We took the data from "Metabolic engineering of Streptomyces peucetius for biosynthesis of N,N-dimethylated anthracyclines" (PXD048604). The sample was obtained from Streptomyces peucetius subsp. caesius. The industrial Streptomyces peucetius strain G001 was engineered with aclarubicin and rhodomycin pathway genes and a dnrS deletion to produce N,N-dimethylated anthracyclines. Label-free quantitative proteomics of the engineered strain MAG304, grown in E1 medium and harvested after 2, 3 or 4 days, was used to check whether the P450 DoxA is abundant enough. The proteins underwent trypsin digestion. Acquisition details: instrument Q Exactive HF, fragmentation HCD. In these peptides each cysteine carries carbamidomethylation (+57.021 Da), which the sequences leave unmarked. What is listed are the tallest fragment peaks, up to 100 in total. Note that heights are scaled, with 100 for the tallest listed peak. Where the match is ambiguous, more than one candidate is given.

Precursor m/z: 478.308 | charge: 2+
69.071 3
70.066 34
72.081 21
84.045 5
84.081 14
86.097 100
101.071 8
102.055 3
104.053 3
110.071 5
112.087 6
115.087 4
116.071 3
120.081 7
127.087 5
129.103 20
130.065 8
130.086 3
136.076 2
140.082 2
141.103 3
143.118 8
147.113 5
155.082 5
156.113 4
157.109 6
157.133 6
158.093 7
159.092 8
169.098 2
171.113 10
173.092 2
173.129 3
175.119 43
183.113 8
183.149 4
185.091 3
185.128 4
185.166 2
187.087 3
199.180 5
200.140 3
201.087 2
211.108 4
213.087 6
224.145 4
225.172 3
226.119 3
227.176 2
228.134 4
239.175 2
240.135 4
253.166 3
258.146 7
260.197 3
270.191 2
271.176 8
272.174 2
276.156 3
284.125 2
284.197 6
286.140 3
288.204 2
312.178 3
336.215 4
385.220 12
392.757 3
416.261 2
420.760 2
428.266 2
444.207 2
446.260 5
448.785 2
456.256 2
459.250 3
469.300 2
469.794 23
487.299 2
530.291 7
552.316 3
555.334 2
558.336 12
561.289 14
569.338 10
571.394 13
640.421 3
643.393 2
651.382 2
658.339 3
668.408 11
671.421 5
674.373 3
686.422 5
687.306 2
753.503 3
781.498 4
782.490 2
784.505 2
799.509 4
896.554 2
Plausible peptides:
* RLDALVLR (0.99)
Modified residues: none | Elemental formula: C42H78N14O11 | Calculated mass: 954.5974 Da | Intensity explained: 47% | Cleavages seen: 7 of 7 | Protein: Small ribosomal subunit protein uS4 (rpsD, A0ABY6I291) | Observed mass: 954.601 Da | Residues the ladder does not order: none
Interpreted peaks: L/I immonium 86.097, y1 175.119, precursor-NH3++ 469.794, V immonium 72.081, y5 571.394, b3 385.220, b6 668.408, b5 569.338, y2-NH3 271.176, y1-NH3 158.093, internal-AL-CO 157.133, internal-ALV 284.197, y1-H2O 157.109, R-NH3 immonium 112.087, y6 686.422, b7 781.498, y7 799.509, internal-AL 185.128, a7 753.503, b5-NH3 552.316, b2-NH3 253.166, b6-NH3 651.382, y2 288.204, b2 270.191, precursor-H2O++ 469.300, b4 456.256